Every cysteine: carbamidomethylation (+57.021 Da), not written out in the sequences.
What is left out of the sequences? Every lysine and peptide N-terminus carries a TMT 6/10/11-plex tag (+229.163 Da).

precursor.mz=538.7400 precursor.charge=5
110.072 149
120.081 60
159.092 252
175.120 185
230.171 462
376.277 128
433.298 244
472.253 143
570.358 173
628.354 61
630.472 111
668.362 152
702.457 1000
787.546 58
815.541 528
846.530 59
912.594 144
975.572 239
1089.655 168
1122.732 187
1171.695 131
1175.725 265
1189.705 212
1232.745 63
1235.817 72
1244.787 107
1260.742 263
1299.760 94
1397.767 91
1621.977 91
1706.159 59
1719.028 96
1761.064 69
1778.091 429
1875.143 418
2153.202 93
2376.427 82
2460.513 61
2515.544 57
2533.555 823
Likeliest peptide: KDLPPLLLKLNERPAER
ID confidence: confident, 99%
Modified residues: only the fixed ones; Chemical formula: C114[13C]12H216N29[15N]3O31; Intensity explained: 48%; Bond coverage: 9 of 16; Source protein: RNA cytidine acetyltransferase (NAT10, Q9H0A0); Protein positions: 689-705; Observed mass: 2688.664 Da
Fragment ions:
110.072 149 ?
120.081 60 ?
159.092 252 ?
175.120 185 y1
230.171 462 whole tag
376.277 128 ?
433.298 244 ?
472.253 143 y4
570.358 173 ?
628.354 61 y5
630.472 111 ?
668.362 152 ?
702.457 1000 b2
787.546 58 a3
815.541 528 b3
846.530 59 ?
912.594 144 b4
975.572 239 ?
1089.655 168 ?
1122.732 187 b6
1171.695 131 ?
1175.725 265 ?
1189.705 212 ?
1232.745 63 ?
1235.817 72 b7
1244.787 107 ?
1260.742 263 ?
1299.760 94 ?
1397.767 91 ?
1621.977 91 ?
1706.159 59 b9
1719.028 96 ?
1761.064 69 y13-NH3
1778.091 429 y13
1875.143 418 y14
2153.202 93 ?
2376.427 82 ?
2460.513 61 ?
2515.544 57 b16
2533.555 823 ?

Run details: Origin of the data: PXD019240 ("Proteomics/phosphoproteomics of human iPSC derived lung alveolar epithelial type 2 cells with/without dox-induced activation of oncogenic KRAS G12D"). Source species: Homo sapiens. Enzyme used for proteolysis: trypsin. The instrument used was Q Exactive HF-X. Fragment peaks have been charge-reduced to 1+ wherever their charge could be determined.